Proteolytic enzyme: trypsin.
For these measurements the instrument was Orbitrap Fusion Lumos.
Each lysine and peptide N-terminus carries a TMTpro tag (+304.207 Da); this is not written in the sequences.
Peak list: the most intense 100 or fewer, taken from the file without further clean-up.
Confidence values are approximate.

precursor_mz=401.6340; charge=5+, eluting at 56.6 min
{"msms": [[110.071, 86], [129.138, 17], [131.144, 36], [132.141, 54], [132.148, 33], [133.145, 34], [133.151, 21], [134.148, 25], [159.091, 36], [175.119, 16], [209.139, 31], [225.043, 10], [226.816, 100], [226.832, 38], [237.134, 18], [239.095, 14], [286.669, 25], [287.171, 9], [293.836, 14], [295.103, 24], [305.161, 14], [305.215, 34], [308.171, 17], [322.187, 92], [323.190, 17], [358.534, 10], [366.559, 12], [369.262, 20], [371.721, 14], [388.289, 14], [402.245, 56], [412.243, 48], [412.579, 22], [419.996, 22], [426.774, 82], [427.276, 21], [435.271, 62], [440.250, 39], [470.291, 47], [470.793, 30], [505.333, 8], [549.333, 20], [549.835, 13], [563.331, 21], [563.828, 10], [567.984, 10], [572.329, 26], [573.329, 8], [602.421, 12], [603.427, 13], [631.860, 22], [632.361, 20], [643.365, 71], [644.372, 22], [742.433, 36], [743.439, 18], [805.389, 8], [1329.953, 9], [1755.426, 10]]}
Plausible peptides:
#1 KDSWHVAHIFR: high
Calculated mass: 2003.1350 Da
Intensity explained: 72%
Measured neutral mass: 2003.134 Da
Order taken from the database: none
Ion assignments: [(322.19, "y2"), (110.07, "immonium H"), (426.77, "b2²⁺"), (643.37, "y5"), (435.27, "y3"), (132.14, "tag reporter"), (470.29, "b3²⁺"), (440.25, "y7²⁺"), (131.14, "tag reporter"), (742.43, "y6"), (159.09, "immonium W"), (133.15, "tag reporter"), (305.22, "tag ion"), (132.15, "tag reporter"), (209.14, "internal HV-CO"), (470.79, "b3²⁺ M+1"), (572.33, "y4"), (134.15, "tag reporter"), (286.67, "y4²⁺"), (631.86, "b5²⁺"), (644.37, "y5 M+1"), (563.33, "b4²⁺"), (133.15, "tag reporter"), (427.28, "b2²⁺ M+1"), (632.36, "b5²⁺ M+1"), (369.26, "b1²⁺"), (743.44, "y6 M+1"), (237.13, "internal HV"), (323.19, "y2 M+1"), (129.14, "tag reporter"), (308.17, "internal HVA"), (175.12, "y1"), (371.72, "y6²⁺"), (293.84, "y7³⁺"), (305.16, "y2-NH3"), (563.83, "b4²⁺ M+1"), (287.17, "y4²⁺ M+1"), (573.33, "y4 M+1")]